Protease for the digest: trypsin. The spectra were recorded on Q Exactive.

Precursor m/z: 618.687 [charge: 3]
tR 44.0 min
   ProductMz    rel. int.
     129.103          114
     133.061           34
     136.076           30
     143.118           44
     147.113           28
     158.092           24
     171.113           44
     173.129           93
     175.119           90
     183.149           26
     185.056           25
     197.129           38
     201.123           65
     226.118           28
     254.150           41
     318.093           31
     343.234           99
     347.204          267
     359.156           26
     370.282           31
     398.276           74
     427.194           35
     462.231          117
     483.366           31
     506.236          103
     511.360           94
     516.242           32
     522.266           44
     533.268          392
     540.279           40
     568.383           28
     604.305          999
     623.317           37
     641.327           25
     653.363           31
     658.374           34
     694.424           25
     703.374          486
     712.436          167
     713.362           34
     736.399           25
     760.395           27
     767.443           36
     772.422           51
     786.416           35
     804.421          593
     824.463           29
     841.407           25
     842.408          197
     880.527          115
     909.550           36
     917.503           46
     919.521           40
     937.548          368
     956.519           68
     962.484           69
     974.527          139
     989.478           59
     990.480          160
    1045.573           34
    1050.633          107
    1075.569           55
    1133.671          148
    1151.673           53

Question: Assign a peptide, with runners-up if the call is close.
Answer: KVAVIGSGPAGLTVAADTAR - 99%

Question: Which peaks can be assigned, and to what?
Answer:
mz,ion
143.12,internal-VA-CO
158.09,y(1)-NH3
171.11,internal-VA
173.13,internal-TV-CO
175.12,y(1)
201.12,internal-TV
226.12,internal-GPA
347.20,y(3)
359.16,internal-AADT
370.28,a(4)
398.28,b(4)
462.23,y(4)
483.37,a(5)
511.36,b(5)
516.24,y(5)-NH3
533.27,y(5)
568.38,b(6)
604.31,y(6)
694.42,b(8)-H2O
703.37,y(7)
712.44,b(8)
786.42,y(8)-H2O
804.42,y(8)
880.53,b(10)
909.55,a(11)
917.50,y(9)
937.55,b(11)
956.52,y(10)-H2O
974.53,y(10)
1045.57,y(11)
1050.63,b(12)
1133.67,b(13)-H2O
1151.67,b(13)
Probable co-eluting peptide: DSDFNSDIPVK, 2+, precursor 618.79. Ions: y(1) 147.11, b(3) 318.09, y(3) 343.23, y(6) 658.37, y(7) 772.42